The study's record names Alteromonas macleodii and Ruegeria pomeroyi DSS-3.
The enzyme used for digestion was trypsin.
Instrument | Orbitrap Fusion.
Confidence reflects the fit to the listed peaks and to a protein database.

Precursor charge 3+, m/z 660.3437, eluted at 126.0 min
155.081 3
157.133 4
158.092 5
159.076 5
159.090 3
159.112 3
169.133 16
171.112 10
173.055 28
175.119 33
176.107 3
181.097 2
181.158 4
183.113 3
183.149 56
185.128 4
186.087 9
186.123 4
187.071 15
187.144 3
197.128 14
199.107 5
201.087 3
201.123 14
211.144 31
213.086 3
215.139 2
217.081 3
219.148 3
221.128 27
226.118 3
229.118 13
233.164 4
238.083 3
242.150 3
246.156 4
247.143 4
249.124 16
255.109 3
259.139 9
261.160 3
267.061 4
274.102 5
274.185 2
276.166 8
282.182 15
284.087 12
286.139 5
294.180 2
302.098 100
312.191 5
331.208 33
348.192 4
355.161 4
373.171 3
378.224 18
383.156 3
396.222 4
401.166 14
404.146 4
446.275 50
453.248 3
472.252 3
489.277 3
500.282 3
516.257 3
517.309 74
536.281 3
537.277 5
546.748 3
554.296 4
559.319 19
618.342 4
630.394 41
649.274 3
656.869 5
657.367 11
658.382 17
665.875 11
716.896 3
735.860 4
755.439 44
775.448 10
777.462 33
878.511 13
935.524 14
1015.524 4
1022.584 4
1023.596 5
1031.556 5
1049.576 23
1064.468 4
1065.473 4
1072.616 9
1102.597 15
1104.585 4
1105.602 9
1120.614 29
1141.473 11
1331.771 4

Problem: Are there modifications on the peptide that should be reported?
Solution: No.

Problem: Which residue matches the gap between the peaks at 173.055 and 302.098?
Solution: The residue matching the gap of 129.043 is glutamate (E), residue mass 129.043.

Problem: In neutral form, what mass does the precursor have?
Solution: The expression (m/z − 1.00728) × 3 evaluates to 1978.009 Da.

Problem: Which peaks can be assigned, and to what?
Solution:
175.119  y1 +R
276.166  y2 +T
446.275  y4 +GI
517.309  y5 +A
630.394  y6 +L
777.462  y7 +F
878.511  y8 +T
935.524  y9 +G
1049.576  y10 +N
1120.614  y11 +A
665.875  y13++ +PI
173.055  b2 +DG
302.098  b3 +E
401.166  b4 +V
158.092  y1-NH3
259.139  y2-NH3
186.123  y3-H2O++
500.282  y5-NH3
1031.556  y10-H2O
1102.597  y11-H2O
656.869  y13-H2O++
657.367  y13-NH3++
284.087  b3-H2O
383.156  b4-H2O
274.102  a3
373.171  a4
157.133  int. IA-CO
159.076  int. GT
171.112  int. GI
181.097  int. TP-H2O
183.149  int. PI-CO
185.128  int. IA
186.087  int. AN
187.071  int. GE
187.144  int. IT-CO
197.128  int. IT-H2O
199.107  int. TP
201.123  int. EV-CO
211.144  int. PI
215.139  int. IT
219.148  int. VF-CO
221.128  int. FT-CO
229.118  int. EV
233.164  int. FL-CO
242.150  int. LAG
247.143  int. VF
249.124  int. FT
261.160  int. FL
282.182  int. PIA
286.139  int. GEV
294.180  int. TPI-H2O
312.191  int. TPI
348.192  int. VFT
396.222  int. PIAN
453.248  int. PIANG
554.296  int. PIANGT

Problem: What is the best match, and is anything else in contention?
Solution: DGEVFTPIANGTFLAGITR, 99%

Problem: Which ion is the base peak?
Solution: The annotation at m/z 302.098 is b3, which stands for the first 3 residues (DGE), charge 1+.

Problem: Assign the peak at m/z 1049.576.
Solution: It is y10 at m/z 1049.576: the last 10 residues (NGTFLAGITR), charge 1+.

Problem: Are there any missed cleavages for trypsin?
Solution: Missed cleavages: none.

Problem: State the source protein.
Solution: Probable branched-chain-amino-acid aminotransferase (SPO0388, Q5LXH5, Ruegeria pomeroyi), residues 198 to 216.